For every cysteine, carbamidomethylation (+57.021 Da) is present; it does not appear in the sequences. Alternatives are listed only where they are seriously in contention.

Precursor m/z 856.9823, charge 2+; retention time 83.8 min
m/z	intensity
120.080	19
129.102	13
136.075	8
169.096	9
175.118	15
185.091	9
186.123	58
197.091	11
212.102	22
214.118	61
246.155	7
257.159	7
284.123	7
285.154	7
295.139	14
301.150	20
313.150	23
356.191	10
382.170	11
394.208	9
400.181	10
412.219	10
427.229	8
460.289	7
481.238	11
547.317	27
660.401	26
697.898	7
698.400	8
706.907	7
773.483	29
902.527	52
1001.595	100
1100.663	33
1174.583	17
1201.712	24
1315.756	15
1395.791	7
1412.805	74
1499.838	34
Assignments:
1001.595  y9
1412.805  y13
214.118  b2
186.123  a2
902.527  y8
1499.838  y14
1100.663  y10
773.483  y7
547.317  y5
660.401  y6
1201.712  y11
313.150  PNT internal
212.102  PN internal
301.150  b3
175.118  y1
1315.756  y12
295.139  PNT-H2O internal
197.091  b2-NH3
412.219  PNTV internal
400.181  SPNT internal
185.091  SP internal
698.400  y13-NH3^2
706.907  y13^2
284.123  b3-NH3
460.289  y4
1395.791  y13-NH3
697.898  y13-H2O^2
246.155  y2
Shortlist:
  NVSPNTVVELLSTIAR 99%
Calculated mass: 1711.9468 Da
Error: +1.9 ppm
Share of listed intensity explained: 85%
Bond coverage: 13 of 15
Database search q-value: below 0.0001
Taxon: Phaeodactylum tricornutum

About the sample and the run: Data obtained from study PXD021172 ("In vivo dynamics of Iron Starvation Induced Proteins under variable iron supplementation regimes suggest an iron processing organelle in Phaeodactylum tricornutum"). The sample was taken from Phaeodactylum tricornutum. Recorded for this sample: material: cells. Peptides were generated by digestion with trypsin. Instrument = Q Exactive Plus.